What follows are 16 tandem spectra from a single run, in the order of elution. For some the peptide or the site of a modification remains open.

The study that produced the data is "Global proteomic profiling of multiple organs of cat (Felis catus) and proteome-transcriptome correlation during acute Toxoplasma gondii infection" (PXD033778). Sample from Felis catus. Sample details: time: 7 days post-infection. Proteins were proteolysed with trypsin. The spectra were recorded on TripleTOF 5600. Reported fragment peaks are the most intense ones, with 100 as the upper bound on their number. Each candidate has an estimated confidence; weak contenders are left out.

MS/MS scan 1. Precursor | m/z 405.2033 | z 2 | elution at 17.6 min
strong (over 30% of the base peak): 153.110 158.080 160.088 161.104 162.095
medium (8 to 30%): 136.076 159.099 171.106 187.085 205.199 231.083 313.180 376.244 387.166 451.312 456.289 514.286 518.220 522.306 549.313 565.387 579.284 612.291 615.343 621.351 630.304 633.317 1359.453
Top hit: (ac)-MGGLFSR (outside chance, 35%); or another sequence or form (favoured, 65%)
Peaks accounted for: 231.083 b2 | 522.306 y4

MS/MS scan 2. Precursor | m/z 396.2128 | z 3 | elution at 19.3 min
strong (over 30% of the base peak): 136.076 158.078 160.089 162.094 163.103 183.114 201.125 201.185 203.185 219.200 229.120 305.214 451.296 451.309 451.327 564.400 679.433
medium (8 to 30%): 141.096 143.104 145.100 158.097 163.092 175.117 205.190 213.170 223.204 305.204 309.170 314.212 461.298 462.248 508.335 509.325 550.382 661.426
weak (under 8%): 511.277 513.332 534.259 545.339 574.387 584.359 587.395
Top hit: none found

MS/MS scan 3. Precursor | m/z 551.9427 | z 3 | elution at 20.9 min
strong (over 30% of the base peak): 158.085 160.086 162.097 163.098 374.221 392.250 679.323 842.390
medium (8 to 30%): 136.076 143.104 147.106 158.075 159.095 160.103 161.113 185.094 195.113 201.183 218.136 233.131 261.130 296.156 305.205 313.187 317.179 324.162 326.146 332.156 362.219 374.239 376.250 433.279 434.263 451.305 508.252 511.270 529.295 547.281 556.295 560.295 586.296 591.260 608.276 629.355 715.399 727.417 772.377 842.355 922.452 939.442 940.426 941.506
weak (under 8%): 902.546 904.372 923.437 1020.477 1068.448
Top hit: unidentified

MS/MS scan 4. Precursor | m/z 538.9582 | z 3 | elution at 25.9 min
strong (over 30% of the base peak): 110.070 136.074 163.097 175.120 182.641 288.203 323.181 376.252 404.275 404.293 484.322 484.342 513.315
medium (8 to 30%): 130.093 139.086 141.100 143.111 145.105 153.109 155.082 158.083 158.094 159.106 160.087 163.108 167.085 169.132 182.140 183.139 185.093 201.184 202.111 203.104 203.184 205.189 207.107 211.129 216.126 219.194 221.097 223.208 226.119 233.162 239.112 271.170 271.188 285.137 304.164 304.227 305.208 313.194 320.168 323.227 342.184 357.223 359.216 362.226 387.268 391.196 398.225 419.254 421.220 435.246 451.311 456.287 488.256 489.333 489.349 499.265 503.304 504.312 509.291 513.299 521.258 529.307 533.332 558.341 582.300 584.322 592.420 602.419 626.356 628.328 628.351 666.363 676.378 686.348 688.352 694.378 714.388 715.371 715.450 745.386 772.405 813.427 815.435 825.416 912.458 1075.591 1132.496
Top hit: (itraq8)-VPGVENSDGPALR (favoured, 75%); or another sequence or form (outside chance, 25%)
Peaks accounted for: 158.094 y1-NH3 | 175.120 y1 | 288.203 y2 | 404.275 b1 | 456.287 y4 | 513.315 y5 | 628.351 y6 | 715.371 y7

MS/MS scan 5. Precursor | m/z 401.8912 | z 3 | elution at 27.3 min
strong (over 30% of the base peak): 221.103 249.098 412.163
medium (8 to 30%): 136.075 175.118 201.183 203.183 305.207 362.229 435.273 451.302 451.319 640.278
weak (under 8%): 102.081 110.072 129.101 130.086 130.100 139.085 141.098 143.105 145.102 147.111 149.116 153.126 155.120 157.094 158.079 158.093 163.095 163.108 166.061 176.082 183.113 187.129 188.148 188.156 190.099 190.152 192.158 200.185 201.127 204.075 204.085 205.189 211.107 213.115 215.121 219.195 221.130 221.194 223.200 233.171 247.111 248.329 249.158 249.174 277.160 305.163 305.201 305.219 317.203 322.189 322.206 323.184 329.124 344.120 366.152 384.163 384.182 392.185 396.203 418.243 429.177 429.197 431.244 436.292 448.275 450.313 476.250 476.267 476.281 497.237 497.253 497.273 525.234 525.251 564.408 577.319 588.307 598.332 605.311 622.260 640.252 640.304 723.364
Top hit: unknown

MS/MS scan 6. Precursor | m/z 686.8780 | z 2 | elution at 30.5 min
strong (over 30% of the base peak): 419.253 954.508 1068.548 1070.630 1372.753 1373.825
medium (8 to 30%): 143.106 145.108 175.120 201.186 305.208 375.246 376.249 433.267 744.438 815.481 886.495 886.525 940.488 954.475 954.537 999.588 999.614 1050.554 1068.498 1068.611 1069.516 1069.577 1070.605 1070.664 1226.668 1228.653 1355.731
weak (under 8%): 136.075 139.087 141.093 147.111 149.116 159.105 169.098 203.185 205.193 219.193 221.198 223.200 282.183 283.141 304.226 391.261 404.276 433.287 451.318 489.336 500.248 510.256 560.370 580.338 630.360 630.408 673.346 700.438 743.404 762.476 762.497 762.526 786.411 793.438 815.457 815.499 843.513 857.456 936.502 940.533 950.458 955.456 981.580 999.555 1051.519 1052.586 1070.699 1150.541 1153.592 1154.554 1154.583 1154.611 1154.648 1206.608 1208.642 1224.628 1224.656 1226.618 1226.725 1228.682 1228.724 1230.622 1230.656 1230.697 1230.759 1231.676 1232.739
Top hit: (itraq8)-NPALYSFTR (favoured, 70%); or another sequence or form (outside chance, 30%)
Peaks accounted for: 136.075 imm Y | 175.120 y1 | 391.261 a1 | 419.253 b1 | 700.438 b4 | 786.411 y6 | 857.456 y7 | 936.502 y8-H2O | 954.508 y8 | 1372.753 p

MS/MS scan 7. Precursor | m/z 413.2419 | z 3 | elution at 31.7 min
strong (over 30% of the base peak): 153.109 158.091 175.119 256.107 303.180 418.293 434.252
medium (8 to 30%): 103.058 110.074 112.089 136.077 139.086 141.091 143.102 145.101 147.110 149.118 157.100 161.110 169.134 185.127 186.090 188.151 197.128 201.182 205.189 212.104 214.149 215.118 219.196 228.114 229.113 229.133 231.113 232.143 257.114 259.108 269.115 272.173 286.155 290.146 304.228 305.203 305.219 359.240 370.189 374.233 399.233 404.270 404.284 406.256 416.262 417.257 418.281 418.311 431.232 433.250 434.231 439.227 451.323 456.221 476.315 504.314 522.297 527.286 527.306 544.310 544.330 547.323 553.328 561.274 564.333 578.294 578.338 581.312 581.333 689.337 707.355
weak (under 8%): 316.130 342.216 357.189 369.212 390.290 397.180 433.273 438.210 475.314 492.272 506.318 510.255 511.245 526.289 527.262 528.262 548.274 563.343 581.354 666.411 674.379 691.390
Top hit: (itraq8)-EFIQLAGR (probable, 95%)
Mods: an iTRAQ 8-plex tag on the N-terminus
Monoisotopic mass: 1236.7133 Da
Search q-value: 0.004
Peaks accounted for: 112.089 imm R-NH3 | 158.091 y1-NH3 | 175.119 y1 | 215.118 y2-NH3 | 232.143 y2 | 286.155 y3-NH3 | 303.180 y3 | 399.233 y4-NH3 | 406.256 a1 | 416.262 y4 | 434.252 b1 | 527.286 y5-NH3 | 544.330 y5 | 553.328 a2 | 581.333 b2 | 666.411 a3

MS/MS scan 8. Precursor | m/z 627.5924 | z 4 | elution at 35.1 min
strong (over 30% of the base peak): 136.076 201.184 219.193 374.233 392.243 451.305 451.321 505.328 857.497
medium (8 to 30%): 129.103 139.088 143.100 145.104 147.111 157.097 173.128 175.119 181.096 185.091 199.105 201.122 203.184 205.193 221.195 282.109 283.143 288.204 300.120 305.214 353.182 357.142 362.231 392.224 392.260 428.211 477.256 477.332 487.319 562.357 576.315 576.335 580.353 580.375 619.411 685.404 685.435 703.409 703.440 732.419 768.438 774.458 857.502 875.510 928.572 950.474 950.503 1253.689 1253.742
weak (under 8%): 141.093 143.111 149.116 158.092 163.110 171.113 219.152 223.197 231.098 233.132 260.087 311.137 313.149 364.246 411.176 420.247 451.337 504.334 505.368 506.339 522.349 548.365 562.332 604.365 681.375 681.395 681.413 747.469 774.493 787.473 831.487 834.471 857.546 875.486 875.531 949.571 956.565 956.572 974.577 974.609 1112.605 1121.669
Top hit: (itraq8)-SIPTATVFYPSDGVSTEK(itraq8) (secure, 99%)
Mods: an iTRAQ 8-plex tag on the N-terminus and an iTRAQ 8-plex tag on K18
Monoisotopic mass: 2506.3416 Da
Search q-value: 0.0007
Peaks accounted for: 136.076 imm Y | 260.087 SDG internal | 282.109 PSD-H2O internal | 300.120 PSD internal | 305.214 intact tag | 357.142 PSDG internal | 364.246 a1 | 392.243 b1 | 451.321 y1 | 477.332 a2 | 487.319 b2-H2O | 505.328 b2 | 562.357 y2-H2O | 580.353 y2 | 681.413 y3 | 703.440 b4 | 768.438 y4 | 774.458 b5 | 857.502 b6-H2O | 875.510 b6 | 956.572 b7-H2O | 974.577 b7 | 1121.669 b8

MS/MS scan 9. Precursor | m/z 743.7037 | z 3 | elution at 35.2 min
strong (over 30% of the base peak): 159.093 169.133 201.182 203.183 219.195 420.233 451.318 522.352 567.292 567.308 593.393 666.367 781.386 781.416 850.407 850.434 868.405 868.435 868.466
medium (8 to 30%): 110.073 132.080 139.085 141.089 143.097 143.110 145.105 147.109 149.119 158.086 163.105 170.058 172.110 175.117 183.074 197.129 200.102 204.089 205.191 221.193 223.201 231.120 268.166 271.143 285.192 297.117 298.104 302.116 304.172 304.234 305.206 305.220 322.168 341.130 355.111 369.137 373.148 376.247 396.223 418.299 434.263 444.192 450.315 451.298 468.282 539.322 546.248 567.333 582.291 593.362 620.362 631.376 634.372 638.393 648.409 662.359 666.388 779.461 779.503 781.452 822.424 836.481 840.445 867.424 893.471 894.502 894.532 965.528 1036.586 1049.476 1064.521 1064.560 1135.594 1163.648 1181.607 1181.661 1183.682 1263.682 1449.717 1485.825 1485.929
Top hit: no reliable match

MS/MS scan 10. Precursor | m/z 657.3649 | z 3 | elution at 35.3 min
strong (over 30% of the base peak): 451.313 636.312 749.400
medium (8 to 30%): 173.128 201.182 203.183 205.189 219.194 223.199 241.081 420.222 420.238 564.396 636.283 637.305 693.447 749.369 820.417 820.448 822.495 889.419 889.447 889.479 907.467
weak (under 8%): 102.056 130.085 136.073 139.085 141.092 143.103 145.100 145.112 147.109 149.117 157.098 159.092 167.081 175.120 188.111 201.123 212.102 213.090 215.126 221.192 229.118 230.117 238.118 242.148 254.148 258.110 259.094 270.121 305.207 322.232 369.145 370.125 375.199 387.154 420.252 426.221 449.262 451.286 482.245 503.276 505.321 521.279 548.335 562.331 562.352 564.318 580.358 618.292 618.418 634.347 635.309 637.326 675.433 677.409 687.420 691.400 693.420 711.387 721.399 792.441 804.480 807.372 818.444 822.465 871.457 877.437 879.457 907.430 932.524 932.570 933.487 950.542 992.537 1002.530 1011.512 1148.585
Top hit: (itraq8)-DTDIASLQEELK(itraq8) (secure, 99%)
Mods: an iTRAQ 8-plex tag on the N-terminus and an iTRAQ 8-plex tag on K12
Monoisotopic mass: 1969.0829 Da
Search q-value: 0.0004
Peaks accounted for: 102.056 imm E | 173.128 SL-CO internal | 201.123 SL internal | 229.118 DI internal | 242.148 LQ internal | 258.110 QE internal | 420.238 b1 | 451.313 y1 | 503.276 b2-H2O | 521.279 b2 | 564.396 y2 | 618.292 b3-H2O | 636.312 b3 | 675.433 y3-H2O | 693.447 y3 | 721.399 a4 | 749.400 b4 | 792.441 a5 | 804.480 y4-H2O | 820.448 b5 | 822.495 y4 | 889.447 b6-H2O | 907.467 b6 | 932.524 y5-H2O | 950.542 y5 | 1002.530 b7-H2O

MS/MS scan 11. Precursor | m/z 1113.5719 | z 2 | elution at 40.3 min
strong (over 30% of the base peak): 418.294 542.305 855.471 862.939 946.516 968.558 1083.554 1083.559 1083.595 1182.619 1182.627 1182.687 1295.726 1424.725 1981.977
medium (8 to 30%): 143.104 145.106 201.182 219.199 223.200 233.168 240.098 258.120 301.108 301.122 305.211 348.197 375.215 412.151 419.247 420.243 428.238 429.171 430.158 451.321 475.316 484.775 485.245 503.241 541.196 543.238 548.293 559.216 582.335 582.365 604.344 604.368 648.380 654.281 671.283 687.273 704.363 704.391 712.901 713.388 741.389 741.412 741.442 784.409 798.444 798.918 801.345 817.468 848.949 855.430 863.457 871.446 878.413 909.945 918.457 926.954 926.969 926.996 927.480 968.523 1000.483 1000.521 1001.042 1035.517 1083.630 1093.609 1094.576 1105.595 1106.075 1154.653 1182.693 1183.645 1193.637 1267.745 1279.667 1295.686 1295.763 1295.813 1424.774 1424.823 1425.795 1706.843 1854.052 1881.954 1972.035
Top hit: (itraq8)-NEGVIEFVSYSDMK(itraq8) (probable, 90%)
Mods: an iTRAQ 8-plex tag on the N-terminus and an iTRAQ 8-plex tag on K14
Monoisotopic mass: 2225.1499 Da
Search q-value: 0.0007
Peaks accounted for: 305.211 intact tag | 451.321 y1 | 548.293 b2 | 582.365 y2 | 704.391 b4 | 784.409 y4 | 817.468 b5 | 946.516 b6 | 1279.667 b9 | 1424.725 b10-H2O

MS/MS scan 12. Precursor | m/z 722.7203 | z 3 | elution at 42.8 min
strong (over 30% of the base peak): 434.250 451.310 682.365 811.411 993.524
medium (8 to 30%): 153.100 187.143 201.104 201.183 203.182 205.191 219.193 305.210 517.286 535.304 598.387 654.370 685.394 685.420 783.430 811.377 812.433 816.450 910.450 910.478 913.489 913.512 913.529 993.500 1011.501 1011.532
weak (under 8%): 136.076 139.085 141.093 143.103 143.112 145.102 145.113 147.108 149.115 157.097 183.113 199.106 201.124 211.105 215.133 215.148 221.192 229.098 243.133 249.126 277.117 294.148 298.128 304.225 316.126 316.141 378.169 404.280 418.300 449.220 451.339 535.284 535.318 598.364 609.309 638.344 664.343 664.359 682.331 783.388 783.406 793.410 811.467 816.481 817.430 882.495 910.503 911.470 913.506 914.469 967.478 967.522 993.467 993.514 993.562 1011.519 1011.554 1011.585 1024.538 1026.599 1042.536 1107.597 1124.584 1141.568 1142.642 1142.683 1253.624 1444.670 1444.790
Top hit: (itraq8)-ETFEVTLEPMSFK(itraq8) (secure, 99%)
Mods: an iTRAQ 8-plex tag on the N-terminus and an iTRAQ 8-plex tag on K13
Monoisotopic mass: 2165.1540 Da
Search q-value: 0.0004
Peaks accounted for: 183.113 VT-H2O internal | 201.104 PM-CO internal | 201.124 VT internal | 229.098 PM internal | 243.133 LE internal | 277.117 FE internal | 305.210 intact tag | 434.250 b1 | 451.310 y1 | 517.286 b2-H2O | 535.304 b2 | 598.387 y2 | 654.370 a3 | 664.359 b3-H2O | 682.365 b3 | 685.420 y3 | 793.410 b4-H2O | 811.411 b4 | 816.450 y4 | 910.478 b5 | 913.512 y5 | 993.524 b6-H2O | 1011.532 b6 | 1024.538 y6-H2O | 1042.536 y6

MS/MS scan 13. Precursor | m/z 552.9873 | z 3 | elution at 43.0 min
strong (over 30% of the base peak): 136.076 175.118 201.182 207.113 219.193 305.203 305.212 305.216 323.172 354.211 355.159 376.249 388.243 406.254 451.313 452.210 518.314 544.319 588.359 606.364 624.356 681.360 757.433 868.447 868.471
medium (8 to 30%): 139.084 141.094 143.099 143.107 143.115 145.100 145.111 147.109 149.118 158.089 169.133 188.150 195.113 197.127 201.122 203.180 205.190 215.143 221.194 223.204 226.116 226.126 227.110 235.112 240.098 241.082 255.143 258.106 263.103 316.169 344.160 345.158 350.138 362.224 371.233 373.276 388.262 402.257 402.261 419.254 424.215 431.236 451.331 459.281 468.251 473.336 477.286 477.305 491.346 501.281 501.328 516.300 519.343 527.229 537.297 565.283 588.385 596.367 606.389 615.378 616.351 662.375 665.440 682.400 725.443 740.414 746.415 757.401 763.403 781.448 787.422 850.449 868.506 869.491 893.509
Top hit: (itraq8)-ATFYLNVLQQR (favoured, 70%); or another sequence or form (outside chance, 30%)
Peaks accounted for: 136.076 imm Y | 158.089 y1-NH3 | 175.118 y1 | 305.212 intact tag | 376.249 b1 | 431.236 y3 | 459.281 b2-H2O | 477.305 b2 | 544.319 y4 | 596.367 a3 | 606.364 b3-H2O | 624.356 b3 | 740.414 y6-NH3 | 757.433 y6 | 787.422 b4

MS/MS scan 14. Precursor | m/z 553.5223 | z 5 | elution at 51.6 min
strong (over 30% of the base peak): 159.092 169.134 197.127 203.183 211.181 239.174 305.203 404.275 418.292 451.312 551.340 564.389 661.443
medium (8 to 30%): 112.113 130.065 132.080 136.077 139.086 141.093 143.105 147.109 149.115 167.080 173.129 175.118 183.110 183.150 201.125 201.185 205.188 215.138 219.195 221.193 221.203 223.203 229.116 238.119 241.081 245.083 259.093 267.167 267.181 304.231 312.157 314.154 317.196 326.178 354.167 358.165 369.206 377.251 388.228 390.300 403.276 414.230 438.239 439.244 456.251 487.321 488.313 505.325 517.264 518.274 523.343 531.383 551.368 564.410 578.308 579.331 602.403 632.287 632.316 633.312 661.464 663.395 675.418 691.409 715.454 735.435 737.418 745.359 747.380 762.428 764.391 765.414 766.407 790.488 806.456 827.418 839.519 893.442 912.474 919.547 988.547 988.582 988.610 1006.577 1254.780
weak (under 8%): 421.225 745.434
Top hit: (itraq8)-VFPSALSIEEISSLPVEPLK(itraq8) (secure, 99%)
Mods: an iTRAQ 8-plex tag on the N-terminus and an iTRAQ 8-plex tag on K20
Monoisotopic mass: 2762.5931 Da
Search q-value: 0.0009
Peaks accounted for: 369.206 PSAL internal | 404.275 b1 | 451.312 y1 | 523.343 a2 | 551.340 b2 | 564.410 y2 | 661.464 y3 | 735.435 b4 | 790.488 y4 | 806.456 b5 | 919.547 b6 | 988.582 b7-H2O | 1006.577 b7

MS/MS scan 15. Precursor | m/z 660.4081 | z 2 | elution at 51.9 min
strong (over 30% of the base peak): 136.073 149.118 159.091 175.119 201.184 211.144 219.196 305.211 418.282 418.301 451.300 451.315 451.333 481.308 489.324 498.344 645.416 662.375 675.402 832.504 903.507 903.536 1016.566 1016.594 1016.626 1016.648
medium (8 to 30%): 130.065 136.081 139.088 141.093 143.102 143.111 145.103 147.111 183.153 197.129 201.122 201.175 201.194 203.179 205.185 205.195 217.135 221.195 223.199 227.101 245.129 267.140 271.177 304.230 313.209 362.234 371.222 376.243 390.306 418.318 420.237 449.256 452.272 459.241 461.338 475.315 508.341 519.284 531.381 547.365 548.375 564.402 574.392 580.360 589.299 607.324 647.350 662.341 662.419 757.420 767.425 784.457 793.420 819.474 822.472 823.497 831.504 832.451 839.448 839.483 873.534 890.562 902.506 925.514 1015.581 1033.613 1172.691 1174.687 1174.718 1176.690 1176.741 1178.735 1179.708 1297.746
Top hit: (itraq8)-LAWFPLIR (probable, 90%)
Mods: an iTRAQ 8-plex tag on the N-terminus
Monoisotopic mass: 1318.8068 Da
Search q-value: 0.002
Peaks accounted for: 159.091 imm W | 175.119 y1 | 271.177 y2-NH3 | 305.211 intact tag | 390.306 a1 | 418.301 b1 | 461.338 a2 | 481.308 y4-NH3 | 489.324 b2 | 498.344 y4 | 645.416 y5 | 675.402 b3 | 822.472 b4

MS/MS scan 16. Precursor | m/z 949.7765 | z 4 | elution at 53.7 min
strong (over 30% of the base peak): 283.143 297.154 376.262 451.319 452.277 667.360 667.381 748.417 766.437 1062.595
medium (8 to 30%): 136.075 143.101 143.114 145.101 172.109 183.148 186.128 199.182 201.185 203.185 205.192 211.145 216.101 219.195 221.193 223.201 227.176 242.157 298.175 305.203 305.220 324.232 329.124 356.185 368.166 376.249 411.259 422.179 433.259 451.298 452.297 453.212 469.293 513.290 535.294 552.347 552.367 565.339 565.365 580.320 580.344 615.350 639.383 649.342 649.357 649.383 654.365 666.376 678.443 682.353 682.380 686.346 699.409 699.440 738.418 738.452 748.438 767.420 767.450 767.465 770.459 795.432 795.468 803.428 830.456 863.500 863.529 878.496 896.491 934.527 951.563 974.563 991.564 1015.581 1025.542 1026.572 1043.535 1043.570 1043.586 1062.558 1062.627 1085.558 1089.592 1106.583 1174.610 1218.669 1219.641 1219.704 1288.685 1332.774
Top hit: (itraq8)-FQSVPAQPGQTSPLLQYFGILLDQGQLNK(itraq8) (probable, 90%)
Mods: an iTRAQ 8-plex tag on the N-terminus and an iTRAQ 8-plex tag on K29
Monoisotopic mass: 3795.0821 Da
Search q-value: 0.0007
Peaks accounted for: 136.075 imm Y | 283.143 QPG internal | 324.232 PLL internal | 411.259 SPLL internal | 451.319 y1 | 452.277 b1 | 552.347 a2 | 565.365 y2 | 580.344 b2 | 615.350 PLLQY internal | 639.383 a3 | 649.357 b3-H2O | 667.381 b3 | 678.443 y3 | 738.452 a4 | 748.438 b4-H2O | 766.437 b4 | 863.500 b5 | 863.529 y5 | 934.527 b6 | 974.563 y6-NH3 | 1062.595 b7 | 1089.592 y7-NH3 | 1219.704 y8 | 1332.774 y9